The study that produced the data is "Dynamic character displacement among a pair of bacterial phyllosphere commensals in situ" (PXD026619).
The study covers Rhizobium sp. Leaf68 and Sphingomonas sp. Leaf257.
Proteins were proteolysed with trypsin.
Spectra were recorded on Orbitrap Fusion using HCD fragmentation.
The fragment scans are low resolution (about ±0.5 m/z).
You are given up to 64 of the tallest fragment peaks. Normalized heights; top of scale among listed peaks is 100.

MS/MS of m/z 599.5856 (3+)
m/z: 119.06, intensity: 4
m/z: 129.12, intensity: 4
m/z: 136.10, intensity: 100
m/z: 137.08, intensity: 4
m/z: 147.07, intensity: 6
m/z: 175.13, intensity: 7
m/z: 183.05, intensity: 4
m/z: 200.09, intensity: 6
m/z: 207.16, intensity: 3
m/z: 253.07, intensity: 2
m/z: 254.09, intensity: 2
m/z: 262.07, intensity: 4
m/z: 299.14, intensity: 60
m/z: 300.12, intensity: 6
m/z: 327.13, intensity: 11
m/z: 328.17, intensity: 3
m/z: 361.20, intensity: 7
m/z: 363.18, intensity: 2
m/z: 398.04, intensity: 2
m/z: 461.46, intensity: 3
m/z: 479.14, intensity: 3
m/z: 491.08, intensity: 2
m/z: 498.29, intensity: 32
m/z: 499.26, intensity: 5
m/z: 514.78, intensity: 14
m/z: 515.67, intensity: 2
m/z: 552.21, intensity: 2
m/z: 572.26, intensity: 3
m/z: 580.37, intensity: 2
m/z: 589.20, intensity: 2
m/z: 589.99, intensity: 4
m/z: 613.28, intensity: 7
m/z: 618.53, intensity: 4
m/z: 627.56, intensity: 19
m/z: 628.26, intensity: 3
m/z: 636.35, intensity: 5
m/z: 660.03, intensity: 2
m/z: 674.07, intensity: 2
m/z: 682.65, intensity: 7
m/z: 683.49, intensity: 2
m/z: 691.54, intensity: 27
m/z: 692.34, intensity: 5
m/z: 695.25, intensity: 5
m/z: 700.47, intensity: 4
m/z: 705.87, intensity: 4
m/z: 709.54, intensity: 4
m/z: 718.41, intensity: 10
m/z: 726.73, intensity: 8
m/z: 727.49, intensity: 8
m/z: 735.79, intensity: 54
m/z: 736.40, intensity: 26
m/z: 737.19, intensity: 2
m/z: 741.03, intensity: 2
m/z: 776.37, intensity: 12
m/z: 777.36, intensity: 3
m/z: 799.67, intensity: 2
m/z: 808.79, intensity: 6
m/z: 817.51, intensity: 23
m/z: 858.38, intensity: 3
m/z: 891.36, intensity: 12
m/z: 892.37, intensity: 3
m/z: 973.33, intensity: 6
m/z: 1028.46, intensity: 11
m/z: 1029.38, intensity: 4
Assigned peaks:
y(1) +R: 175.13
y(2) +W: 361.20
y(3) +H: 498.29
y(4) +N[Deamidated]: 613.28
y(5) +Y: 776.37
y(6) +D: 891.36
y(7) +H: 1028.46
y(7)++: 514.78
y(8)++ +D: 572.26
y(10)++ +QQ: 700.47
y(11)++ +A: 735.79
y(12)++ +Y: 817.51
b(2) +YY: 327.13
y(10)-H2O++: 691.54
y(11)-H2O++: 726.73
a(2): 299.14
Y immonium: 136.10
y(3) isotope: 499.26
y(5) isotope: 777.36
y(6) isotope: 892.37
y(7) isotope: 1029.38
Peptide candidates:
  YYAQQDHDYN[Deamidated]HWR, probability 98%
PTMs: deamidation on N10
Error: +0.6 ppm
Intensity explained: 67%
Bonds covered: 11 of 12
Observed mass: 1795.735 Da
Order not shown by the fragments: none